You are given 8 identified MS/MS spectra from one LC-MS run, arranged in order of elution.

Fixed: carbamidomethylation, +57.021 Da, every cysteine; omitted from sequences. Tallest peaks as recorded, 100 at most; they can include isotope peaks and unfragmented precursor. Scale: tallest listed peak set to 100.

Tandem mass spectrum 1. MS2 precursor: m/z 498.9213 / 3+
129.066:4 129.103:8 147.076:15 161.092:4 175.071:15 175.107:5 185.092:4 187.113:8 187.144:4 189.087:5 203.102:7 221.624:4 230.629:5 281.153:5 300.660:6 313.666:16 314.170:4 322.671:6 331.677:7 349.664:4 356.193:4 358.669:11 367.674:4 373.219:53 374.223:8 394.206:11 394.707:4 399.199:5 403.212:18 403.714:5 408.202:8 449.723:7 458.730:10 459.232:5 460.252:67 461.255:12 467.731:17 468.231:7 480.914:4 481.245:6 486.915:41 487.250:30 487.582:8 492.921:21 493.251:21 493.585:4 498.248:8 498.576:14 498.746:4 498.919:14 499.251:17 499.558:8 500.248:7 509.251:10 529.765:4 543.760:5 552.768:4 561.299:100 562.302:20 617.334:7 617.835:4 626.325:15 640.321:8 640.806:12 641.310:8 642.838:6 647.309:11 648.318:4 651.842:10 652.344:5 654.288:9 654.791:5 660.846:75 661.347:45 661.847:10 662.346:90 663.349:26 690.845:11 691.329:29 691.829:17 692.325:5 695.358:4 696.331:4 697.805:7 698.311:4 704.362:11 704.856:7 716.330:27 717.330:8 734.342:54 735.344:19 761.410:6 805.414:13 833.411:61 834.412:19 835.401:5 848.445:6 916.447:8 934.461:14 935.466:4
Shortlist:
  SSSARSASVTTSPTR [99%]
Fragment matches: {"147.08": "a2", "161.09": "TS-CO internal", "175.07": "b2", "175.11": "TT-CO internal", "185.09": "SP internal", "187.11": "y3^2+", "189.09": "TS internal", "203.10": "TT internal", "221.62": "y4-H2O^2+", "230.63": "y4^2+", "281.15": "y5^2+", "322.67": "y6-H2O^2+", "331.68": "y6^2+", "356.19": "y3-NH3", "358.67": "b8-H2O^2+", "367.67": "b8^2+", "373.22": "y3", "374.22": "y3 13C", "408.20": "b9-H2O^2+", "458.73": "b10-H2O^2+", "459.23": "b10-H2O^2+ 13C", "460.25": "y4", "461.26": "y4 13C", "467.73": "b10^2+", "468.23": "b10^2+ 13C", "492.92": "parent-H2O^3+", "493.25": "parent-H2O^3+ 13C", "493.59": "parent-H2O^3+ 13C2", "498.92": "parent^3+", "499.25": "parent^3+ 13C", "509.25": "b11-H2O^2+", "552.77": "b12-H2O^2+", "561.30": "y5", "562.30": "y5 13C", "617.33": "y12^2+", "617.84": "y12^2+ 13C", "647.31": "b7", "648.32": "b7 13C", "651.84": "y13-H2O^2+", "652.34": "y13-H2O^2+ 13C", "660.85": "y13^2+", "661.35": "y13^2+ 13C", "661.85": "y13^2+ 13C2", "662.35": "y6", "663.35": "y6 13C", "695.36": "y14-H2O^2+", "704.36": "y14^2+", "716.33": "b8-H2O", "717.33": "b8-H2O 13C", "734.34": "b8", "735.34": "b8 13C", "761.41": "y7", "805.41": "a9", "833.41": "b9", "834.41": "b9 13C", "848.45": "y8", "916.45": "b10-H2O", "934.46": "b10", "935.47": "b10 13C"}

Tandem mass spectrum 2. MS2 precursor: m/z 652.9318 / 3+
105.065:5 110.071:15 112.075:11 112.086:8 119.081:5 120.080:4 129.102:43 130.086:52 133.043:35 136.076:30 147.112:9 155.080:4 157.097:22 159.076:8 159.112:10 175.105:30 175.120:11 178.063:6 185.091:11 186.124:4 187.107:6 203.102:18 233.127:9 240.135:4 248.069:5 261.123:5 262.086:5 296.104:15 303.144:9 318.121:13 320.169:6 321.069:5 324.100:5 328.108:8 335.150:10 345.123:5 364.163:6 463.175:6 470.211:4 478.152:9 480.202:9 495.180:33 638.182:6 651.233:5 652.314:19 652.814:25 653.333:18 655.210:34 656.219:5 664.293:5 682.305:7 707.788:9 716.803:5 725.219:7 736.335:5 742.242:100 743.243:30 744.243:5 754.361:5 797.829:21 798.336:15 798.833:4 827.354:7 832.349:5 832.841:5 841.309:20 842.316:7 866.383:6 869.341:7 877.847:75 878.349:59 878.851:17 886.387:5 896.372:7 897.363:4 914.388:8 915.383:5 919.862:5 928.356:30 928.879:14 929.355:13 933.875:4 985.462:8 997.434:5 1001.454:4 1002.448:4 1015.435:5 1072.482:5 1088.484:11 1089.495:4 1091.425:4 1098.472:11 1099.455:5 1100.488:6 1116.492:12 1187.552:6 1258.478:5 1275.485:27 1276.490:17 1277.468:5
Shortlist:
  TTCYRPSYSVSCCCR [99%]
Fragment matches: {"112.09": "imm. R-NH3", "133.04": "imm. C(cam)", "136.08": "imm. Y", "159.11": "SV-CO internal", "175.11": "a2", "175.12": "y1", "185.09": "b2-H2O", "187.11": "SV internal", "203.10": "b2", "248.07": "SC internal", "262.09": "TC internal", "296.10": "CY-CO internal", "318.12": "y2-NH3", "321.07": "CC internal", "324.10": "CY internal", "328.11": "y4^2+", "335.15": "y2", "345.12": "b3-H2O", "478.15": "y3-NH3", "480.20": "CYR internal", "495.18": "y3", "638.18": "y4-NH3", "655.21": "y4", "656.22": "y4 13C", "664.29": "b5-H2O", "682.31": "b5", "707.79": "y11-NH3^2+", "725.22": "y5-NH3", "742.24": "y5", "743.24": "y5 13C", "744.24": "y5 13C2", "797.83": "y12^2+", "798.34": "y12^2+ 13C", "798.83": "y12^2+ 13C2", "841.31": "y6", "842.32": "y6 13C", "866.38": "b7", "869.34": "y13-NH3^2+", "877.85": "y13^2+", "878.35": "y13^2+ 13C", "878.85": "y13^2+ 13C2", "919.86": "y14-NH3^2+", "928.36": "y7", "929.36": "y7 13C", "1088.48": "a9", "1089.50": "a9 13C", "1091.43": "y8", "1098.47": "b9-H2O", "1099.46": "b9-NH3", "1116.49": "b9", "1258.48": "y10-NH3", "1275.49": "y10", "1276.49": "y10 13C"}

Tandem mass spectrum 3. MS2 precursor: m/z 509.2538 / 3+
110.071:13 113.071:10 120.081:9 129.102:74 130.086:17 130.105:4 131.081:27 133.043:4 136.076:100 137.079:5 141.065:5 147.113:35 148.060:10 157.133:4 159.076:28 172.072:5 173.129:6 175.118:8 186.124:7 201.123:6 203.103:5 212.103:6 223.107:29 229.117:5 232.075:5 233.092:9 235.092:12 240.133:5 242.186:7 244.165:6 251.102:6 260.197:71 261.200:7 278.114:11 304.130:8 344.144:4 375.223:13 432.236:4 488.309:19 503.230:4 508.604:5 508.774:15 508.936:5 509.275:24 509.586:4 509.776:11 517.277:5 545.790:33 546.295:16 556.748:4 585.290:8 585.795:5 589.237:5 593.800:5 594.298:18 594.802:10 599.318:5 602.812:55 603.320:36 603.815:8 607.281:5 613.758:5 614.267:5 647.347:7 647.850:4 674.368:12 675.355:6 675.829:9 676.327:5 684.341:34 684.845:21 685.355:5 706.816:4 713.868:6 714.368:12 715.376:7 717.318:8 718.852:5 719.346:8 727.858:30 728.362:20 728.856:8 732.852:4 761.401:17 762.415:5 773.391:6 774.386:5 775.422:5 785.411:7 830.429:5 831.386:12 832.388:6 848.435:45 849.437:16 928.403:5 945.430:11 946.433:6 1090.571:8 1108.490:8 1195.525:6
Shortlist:
  ASYNGGKSSADLDLK [99%]
Fragment matches: {"129.10": "y1-H2O", "130.09": "y1-NH3", "130.11": "y1-H2O 13C", "131.08": "a2", "136.08": "imm. Y", "137.08": "imm. Y 13C", "141.07": "b2-H2O", "147.11": "y1", "159.08": "b2", "172.07": "NG internal", "186.12": "GK internal", "201.12": "DL-CO internal", "223.11": "SY-CO internal", "229.12": "DL internal", "233.09": "SY-H2O internal", "242.19": "y2-H2O", "251.10": "SY internal", "260.20": "y2", "261.20": "y2 13C", "278.11": "YN internal", "304.13": "b3-H2O", "344.14": "DLD internal", "375.22": "y3", "488.31": "y4", "517.28": "y10^2+", "545.79": "y11^2+", "546.30": "y11^2+ 13C", "593.80": "y12-H2O^2+", "594.30": "y12-NH3^2+", "594.80": "y12-NH3^2+ 13C", "602.81": "y12^2+", "674.37": "y6", "675.83": "y13-NH3^2+", "676.33": "y13-NH3^2+ 13C", "684.34": "y13^2+", "684.85": "y13^2+ 13C", "718.85": "y14-H2O^2+", "719.35": "y14-NH3^2+", "727.86": "y14^2+", "728.36": "y14^2+ 13C", "761.40": "y7", "830.43": "y8-H2O", "848.44": "y8", "849.44": "y8 13C", "1090.57": "y11"}

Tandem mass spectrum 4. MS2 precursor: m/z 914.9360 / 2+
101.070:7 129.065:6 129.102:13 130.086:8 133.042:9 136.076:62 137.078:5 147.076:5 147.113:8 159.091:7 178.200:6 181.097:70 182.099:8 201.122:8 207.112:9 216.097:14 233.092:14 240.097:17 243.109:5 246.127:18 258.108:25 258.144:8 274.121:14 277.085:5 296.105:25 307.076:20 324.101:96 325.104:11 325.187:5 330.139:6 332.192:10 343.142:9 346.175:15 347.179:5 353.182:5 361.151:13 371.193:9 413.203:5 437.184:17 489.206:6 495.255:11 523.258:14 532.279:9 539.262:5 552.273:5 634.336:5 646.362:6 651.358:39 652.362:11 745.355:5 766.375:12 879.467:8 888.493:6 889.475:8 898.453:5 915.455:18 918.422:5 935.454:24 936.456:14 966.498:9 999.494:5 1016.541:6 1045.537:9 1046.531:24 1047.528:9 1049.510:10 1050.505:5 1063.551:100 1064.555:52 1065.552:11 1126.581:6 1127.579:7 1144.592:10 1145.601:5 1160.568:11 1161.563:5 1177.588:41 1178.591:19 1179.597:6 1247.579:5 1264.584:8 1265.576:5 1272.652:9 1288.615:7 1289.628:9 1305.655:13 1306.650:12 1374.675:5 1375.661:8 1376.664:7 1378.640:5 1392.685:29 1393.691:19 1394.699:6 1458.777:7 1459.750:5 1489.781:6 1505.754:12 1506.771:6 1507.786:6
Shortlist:
  YCLSQNPSLDRYGQK [99%]
Fragment matches: {"101.07": "imm. Q", "129.10": "y1-H2O", "130.09": "y1-NH3", "133.04": "imm. C(cam)", "136.08": "imm. Y", "137.08": "imm. Y 13C", "147.11": "y1", "201.12": "LS internal", "216.10": "SQ internal", "243.11": "QN internal", "246.13": "CL-CO internal", "258.14": "y2-NH3", "274.12": "CL internal", "296.11": "a2", "324.10": "b2", "325.10": "b2 13C", "330.14": "SQN internal", "332.19": "y3", "343.14": "CLS-H2O internal", "361.15": "CLS internal", "413.20": "PSLD internal", "437.18": "b3", "495.26": "y4", "532.28": "y9^2+", "634.34": "y5-NH3", "651.36": "y5", "652.36": "y5 13C", "879.47": "y7", "966.50": "y8", "1045.54": "y9-H2O", "1046.53": "y9-NH3", "1047.53": "y9-NH3 13C", "1063.55": "y9", "1064.56": "y9 13C", "1065.55": "y9 13C2", "1160.57": "y10-NH3", "1161.56": "y10-NH3 13C", "1177.59": "y10", "1178.59": "y10 13C", "1179.60": "y10 13C2", "1288.62": "y11-NH3", "1289.63": "y11-NH3 13C", "1305.66": "y11", "1306.65": "y11 13C", "1374.68": "y12-H2O", "1375.66": "y12-NH3", "1376.66": "y12-NH3 13C", "1392.69": "y12", "1393.69": "y12 13C", "1394.70": "y12 13C2"}

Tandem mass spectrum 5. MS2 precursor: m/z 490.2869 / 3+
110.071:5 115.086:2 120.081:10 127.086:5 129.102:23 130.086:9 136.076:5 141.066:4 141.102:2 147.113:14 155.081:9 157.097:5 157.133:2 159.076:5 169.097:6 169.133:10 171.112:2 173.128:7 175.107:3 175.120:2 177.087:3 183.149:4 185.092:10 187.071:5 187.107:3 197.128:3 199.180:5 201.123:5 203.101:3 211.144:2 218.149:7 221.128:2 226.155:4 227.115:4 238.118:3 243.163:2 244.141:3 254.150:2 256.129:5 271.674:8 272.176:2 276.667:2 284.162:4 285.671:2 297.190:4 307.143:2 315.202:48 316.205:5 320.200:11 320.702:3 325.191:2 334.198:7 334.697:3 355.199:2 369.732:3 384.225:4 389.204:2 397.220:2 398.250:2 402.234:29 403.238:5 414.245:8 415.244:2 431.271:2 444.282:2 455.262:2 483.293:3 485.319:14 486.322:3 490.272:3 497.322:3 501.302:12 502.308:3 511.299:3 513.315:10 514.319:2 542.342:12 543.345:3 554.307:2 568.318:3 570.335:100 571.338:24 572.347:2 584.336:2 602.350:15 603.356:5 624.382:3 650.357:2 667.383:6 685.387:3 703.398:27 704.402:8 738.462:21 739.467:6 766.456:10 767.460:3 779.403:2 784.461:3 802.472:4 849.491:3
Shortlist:
  SRLGVGPVTTVSPAK [99%]
Fragment matches: {"127.09": "GP-CO internal", "129.10": "y1-H2O", "130.09": "y1-NH3", "141.10": "PA-CO internal", "147.11": "y1", "155.08": "GP internal", "157.10": "GV internal", "169.10": "PA internal", "169.13": "PV-CO internal", "171.11": "LG internal", "175.11": "TT-CO internal", "185.09": "SP internal", "187.11": "VS internal", "197.13": "PV internal", "201.12": "y2-NH3", "203.10": "TT internal", "218.15": "y2", "227.12": "b2-NH3", "238.12": "SPA-H2O internal", "244.14": "b2", "254.15": "VGP internal", "256.13": "SPA internal", "276.67": "b6-H2O^2+", "284.16": "VSP internal", "285.67": "b6^2+", "297.19": "y3-H2O", "315.20": "y3", "316.21": "y3 13C", "325.19": "b7-H2O^2+", "334.20": "b7^2+", "334.70": "b7^2+ 13C", "355.20": "GPVT internal", "384.23": "y4-H2O", "389.20": "TTVS internal", "397.22": "b4-NH3", "402.23": "y4", "403.24": "y4 13C", "414.25": "b4", "483.29": "y5-H2O", "485.32": "a5", "486.32": "a5 13C", "501.30": "y5", "502.31": "y5 13C", "513.32": "b5", "514.32": "b5 13C", "542.34": "a6", "543.35": "a6 13C", "570.34": "b6", "571.34": "b6 13C", "584.34": "y6-H2O", "602.35": "y6", "603.36": "y6 13C", "650.36": "b7-NH3", "667.38": "b7", "685.39": "y7-H2O", "703.40": "y7", "704.40": "y7 13C", "738.46": "a8", "739.47": "a8 13C", "766.46": "b8", "767.46": "b8 13C", "784.46": "y8-H2O", "802.47": "y8", "849.49": "b9-H2O"}

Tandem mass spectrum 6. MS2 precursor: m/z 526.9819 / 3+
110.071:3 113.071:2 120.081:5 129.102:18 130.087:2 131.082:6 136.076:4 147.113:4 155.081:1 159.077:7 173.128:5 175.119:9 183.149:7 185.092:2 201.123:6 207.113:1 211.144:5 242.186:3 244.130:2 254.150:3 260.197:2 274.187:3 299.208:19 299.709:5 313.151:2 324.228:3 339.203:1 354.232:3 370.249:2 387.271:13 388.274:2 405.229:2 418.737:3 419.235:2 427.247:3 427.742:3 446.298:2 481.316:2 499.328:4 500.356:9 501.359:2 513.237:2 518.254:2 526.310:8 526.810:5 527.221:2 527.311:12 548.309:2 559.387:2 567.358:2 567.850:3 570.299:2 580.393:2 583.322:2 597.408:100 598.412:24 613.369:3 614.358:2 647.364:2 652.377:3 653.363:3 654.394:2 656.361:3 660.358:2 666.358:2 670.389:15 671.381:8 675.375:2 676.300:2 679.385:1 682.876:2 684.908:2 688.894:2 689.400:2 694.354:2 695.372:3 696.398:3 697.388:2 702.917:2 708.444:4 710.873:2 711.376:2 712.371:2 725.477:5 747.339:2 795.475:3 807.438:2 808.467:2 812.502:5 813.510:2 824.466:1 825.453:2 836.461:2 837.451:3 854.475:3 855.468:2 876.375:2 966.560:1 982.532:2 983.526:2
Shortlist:
  ASLKVNGPSQPILVR [99%]
Fragment matches: {"131.08": "a2", "155.08": "GP internal", "159.08": "b2", "173.13": "SL-CO internal", "175.12": "y1", "183.15": "PI-CO internal", "185.09": "PS internal", "201.12": "SL internal", "211.14": "PI internal", "242.19": "LK internal", "254.15": "b3-H2O", "274.19": "y2", "299.21": "y5^2+", "299.71": "y5^2+ 13C", "313.15": "PSQ internal", "324.23": "PIL internal", "339.20": "QPI internal", "370.25": "y3-NH3", "387.27": "y3", "388.27": "y3 13C", "418.74": "b9-H2O^2+", "419.24": "b9-H2O^2+ 13C", "427.74": "b9^2+", "481.32": "b5-H2O", "499.33": "b5", "500.36": "y4", "501.36": "y4 13C", "597.41": "y5", "598.41": "y5 13C", "613.37": "b6", "652.38": "b7-H2O", "653.36": "b7-NH3", "654.39": "y12^2+", "670.39": "b7", "702.92": "b14^2+", "708.44": "y6-NH3", "795.48": "y7-NH3", "812.50": "y7", "813.51": "y7 13C", "836.46": "b9-H2O", "837.45": "b9-NH3", "854.48": "b9", "982.53": "b10"}

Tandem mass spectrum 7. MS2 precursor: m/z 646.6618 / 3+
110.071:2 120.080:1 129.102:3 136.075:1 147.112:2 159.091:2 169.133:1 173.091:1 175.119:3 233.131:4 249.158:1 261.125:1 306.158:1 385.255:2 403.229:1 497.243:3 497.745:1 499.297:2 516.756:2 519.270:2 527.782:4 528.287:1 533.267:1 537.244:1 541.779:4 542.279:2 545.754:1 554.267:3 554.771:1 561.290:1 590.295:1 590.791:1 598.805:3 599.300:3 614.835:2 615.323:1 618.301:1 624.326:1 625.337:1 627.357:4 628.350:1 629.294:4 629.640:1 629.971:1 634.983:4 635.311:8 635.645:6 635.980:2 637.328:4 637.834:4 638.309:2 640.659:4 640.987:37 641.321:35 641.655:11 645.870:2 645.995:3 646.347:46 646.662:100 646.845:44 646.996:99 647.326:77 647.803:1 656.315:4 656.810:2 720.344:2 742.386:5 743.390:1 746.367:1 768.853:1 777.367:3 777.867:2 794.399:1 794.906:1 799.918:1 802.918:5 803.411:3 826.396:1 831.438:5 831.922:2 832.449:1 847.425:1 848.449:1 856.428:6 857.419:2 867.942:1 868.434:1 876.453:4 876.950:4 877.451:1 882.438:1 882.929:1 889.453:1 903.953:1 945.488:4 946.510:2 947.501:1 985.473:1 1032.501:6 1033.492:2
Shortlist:
  WFLRVENHNDQNPLR [99%]
Fragment matches: {"110.07": "imm. H", "120.08": "imm. F", "159.09": "imm. W", "175.12": "y1", "306.16": "a2", "385.26": "y3", "497.24": "y8^2+", "497.75": "y8^2+ 13C", "499.30": "y4", "533.27": "b8-NH3^2+", "541.78": "b8^2+", "542.28": "b8^2+ 13C", "545.75": "y9-NH3^2+", "554.27": "y9^2+", "554.77": "y9^2+ 13C", "590.30": "b9-NH3^2+", "598.81": "b9^2+", "627.36": "y5", "640.66": "parent-H2O^3+", "640.99": "parent-NH3^3+", "641.32": "parent-NH3^3+ 13C", "641.66": "parent-NH3^3+ 13C2", "646.66": "parent^3+", "647.00": "parent^3+ 13C", "647.33": "parent^3+ 13C2", "656.32": "b10^2+", "720.34": "b11^2+", "742.39": "y6", "743.39": "y6 13C", "746.37": "y12^2+", "768.85": "b12-NH3^2+", "777.37": "b12^2+", "777.87": "b12^2+ 13C", "794.40": "y13-NH3^2+", "794.91": "y13-NH3^2+ 13C", "802.92": "y13^2+", "831.44": "b6", "832.45": "b6 13C", "856.43": "y7", "867.94": "y14-NH3^2+", "876.45": "y14^2+", "876.95": "y14^2+ 13C", "877.45": "y14^2+ 13C2", "882.44": "b14^2+", "945.49": "b7"}

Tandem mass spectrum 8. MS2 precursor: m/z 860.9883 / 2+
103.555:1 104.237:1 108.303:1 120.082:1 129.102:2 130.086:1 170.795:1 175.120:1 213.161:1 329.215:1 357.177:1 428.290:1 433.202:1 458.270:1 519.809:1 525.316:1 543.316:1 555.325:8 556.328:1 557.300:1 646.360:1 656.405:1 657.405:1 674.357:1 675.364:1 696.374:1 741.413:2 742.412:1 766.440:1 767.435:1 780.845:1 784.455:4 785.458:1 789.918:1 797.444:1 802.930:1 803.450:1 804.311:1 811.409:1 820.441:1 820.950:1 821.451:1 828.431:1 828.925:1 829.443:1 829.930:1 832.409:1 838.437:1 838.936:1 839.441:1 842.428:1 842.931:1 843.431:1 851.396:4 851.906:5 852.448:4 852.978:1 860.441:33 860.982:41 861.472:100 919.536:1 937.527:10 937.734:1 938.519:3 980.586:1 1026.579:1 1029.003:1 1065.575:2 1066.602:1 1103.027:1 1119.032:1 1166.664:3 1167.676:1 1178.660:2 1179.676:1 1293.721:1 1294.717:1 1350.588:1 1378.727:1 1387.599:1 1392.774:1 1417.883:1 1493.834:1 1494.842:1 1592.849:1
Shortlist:
  KVTVDLQPVWPPVSR [99%]
Fragment matches: {"175.12": "y1", "329.22": "b3", "357.18": "DLQ internal", "428.29": "b4", "458.27": "y4", "543.32": "b5", "555.33": "y5", "556.33": "y5 13C", "656.41": "b6", "657.41": "b6 13C", "741.41": "y6", "742.41": "y6 13C", "766.44": "b7-H2O", "767.44": "b7-NH3", "784.46": "b7", "785.46": "b7 13C", "919.54": "y8-H2O", "937.53": "y8", "980.59": "b9", "1065.58": "y9", "1166.66": "b10", "1167.68": "b10 13C", "1178.66": "y10", "1293.72": "y11", "1294.72": "y11 13C", "1392.77": "y12", "1493.83": "y13", "1494.84": "y13 13C", "1592.85": "y14"}

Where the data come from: Experimental condition: run type: standard. Precursor fragmentation: HCD. The sample consists of synthetic peptides.